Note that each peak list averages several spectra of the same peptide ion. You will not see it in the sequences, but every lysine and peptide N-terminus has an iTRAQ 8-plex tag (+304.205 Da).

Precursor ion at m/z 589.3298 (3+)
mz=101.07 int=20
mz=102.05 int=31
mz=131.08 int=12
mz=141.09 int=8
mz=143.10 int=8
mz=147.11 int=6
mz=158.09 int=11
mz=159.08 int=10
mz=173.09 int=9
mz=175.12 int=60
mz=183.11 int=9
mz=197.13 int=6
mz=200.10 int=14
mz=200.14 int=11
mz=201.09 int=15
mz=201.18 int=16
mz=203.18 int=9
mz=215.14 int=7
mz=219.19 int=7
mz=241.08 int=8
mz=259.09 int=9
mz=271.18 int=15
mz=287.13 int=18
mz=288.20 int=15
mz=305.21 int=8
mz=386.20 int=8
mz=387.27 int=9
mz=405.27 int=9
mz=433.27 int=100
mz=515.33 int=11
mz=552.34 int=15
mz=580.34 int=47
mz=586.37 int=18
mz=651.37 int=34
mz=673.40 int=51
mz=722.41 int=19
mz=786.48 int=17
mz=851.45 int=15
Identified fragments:
ion	m/z
y1+	175.12
y2+	288.20
y3+	387.27
y4+	515.33
y5+	586.37
y6+	673.40
y7+	786.48
b1+	433.27
b2+	580.34
b3+	651.37
b4+	722.41
b5+	851.45
y1-NH3+	158.09
y2-NH3+	271.18
a1+	405.27
a2+	552.34
int(SA-CO)	131.08
int(SA)	159.08
int(AE-CO)	173.09
int(AQ)	200.10
int(AE)	201.09
int(EE-H2O)	241.08
int(EE)	259.09
int(SAQ)	287.13
int(SAQV)	386.20
imm(Q)	101.07
imm(E)	102.05
cleaved tag	305.21
Sequence: QFAAEEISAQVLR (near certain)
Modifications: only the fixed ones; Molecular formula: C71[13C]7H128N21[15N]O24; Monoisotopic mass: 1764.9677 Da; Order taken from the database: none

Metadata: Source organism: Arabidopsis thaliana. Dissociation method: HCD.